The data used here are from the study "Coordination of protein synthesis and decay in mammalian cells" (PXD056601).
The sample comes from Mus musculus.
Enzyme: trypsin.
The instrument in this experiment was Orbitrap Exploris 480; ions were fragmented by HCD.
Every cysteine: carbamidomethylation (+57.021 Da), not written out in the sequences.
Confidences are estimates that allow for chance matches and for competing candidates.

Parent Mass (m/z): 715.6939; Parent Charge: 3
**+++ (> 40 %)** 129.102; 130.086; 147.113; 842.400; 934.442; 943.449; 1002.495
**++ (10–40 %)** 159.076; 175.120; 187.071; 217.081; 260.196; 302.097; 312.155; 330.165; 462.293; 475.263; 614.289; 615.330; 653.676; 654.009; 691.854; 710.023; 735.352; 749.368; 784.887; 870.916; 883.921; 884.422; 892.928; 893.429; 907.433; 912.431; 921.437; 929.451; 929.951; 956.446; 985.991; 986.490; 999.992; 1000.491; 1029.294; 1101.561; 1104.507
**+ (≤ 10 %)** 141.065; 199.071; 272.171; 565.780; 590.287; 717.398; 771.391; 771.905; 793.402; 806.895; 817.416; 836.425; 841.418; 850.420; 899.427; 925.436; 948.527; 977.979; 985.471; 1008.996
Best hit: ADDANVVRDRDLEVDTTLK
Estimated probability: 0.98
PTMs: none
Theoretical neutral mass: 2144.0709 Da
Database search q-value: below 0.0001
Protein's organism: Mus musculus
Neutral mass: 2144.060 Da
Residues the ladder does not order: A1-D2, A4-R8, R10-D11, L12-E13
Annotated peaks:
842.400,b15^2
147.113,y1
130.086,y1-NH3
129.102,y1-H2O
934.442,b17-H2O^2
943.449,b17^2
614.289,b11^2
260.196,y2
893.429,b16^2 isotope
1000.491,b18^2 isotope
462.293,y4
654.009,y17^3 isotope
884.422,b16-NH3^2
892.928,b16^2
735.352,b13^2
883.921,b16-H2O^2
999.992,b18^2
956.446,b9
653.676,y17^3
615.330,y16^3
302.097,b3
187.071,b2
217.081,DT internal
159.076,a2
784.887,b14^2
710.023,precursor-NH3^3
199.071,DT-H2O internal
841.418,b8
771.905,y13-NH3^2